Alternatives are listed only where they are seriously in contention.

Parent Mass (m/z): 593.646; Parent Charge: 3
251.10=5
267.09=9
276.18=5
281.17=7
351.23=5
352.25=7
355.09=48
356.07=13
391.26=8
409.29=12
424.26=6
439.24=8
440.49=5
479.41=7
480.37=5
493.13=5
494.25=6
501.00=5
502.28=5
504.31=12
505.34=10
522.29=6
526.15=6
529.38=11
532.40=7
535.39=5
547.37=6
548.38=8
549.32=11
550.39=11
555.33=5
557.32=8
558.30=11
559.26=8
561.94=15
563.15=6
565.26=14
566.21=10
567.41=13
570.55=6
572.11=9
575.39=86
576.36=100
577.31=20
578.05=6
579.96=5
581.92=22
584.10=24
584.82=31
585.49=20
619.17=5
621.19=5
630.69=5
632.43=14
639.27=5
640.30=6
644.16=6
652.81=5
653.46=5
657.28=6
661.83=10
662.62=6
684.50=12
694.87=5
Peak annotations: 276.18: y2+, 391.26: y3+, 504.31: y4+, 632.43: y5+, 561.94: y9++, 661.83: y11++, 657.28: b6+
Shortlist:
#1 EDVLSLLETFQLDTR (prob. 90%)
Theoretical neutral mass: 1777.9098 Da; Matched intensity: 9%; Cleavages seen: 6 of 14; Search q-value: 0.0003; Source protein: Fanconi anemia group D2 protein (FANCD2, Q9BXW9); Protein positions: 1322-1336; Organism: Homo sapiens; Observed mass: 1777.916 Da; Residues whose order the peaks leave open: E1-L4, S5-L6, L7-F10, T14-R15

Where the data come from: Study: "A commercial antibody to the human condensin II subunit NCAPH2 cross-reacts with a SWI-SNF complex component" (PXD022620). The sample under study is from Homo sapiens. Experimental condition: extract: on-bead tryptic digest of immunoprecipitate; method: Orbitrap Fusion Lumos, 50 cm C18 column. Protein cleavage by trypsin. The technique used to fragment the peptides was CID. Low-resolution MS/MS; allow 0.5 m/z on fragment masses.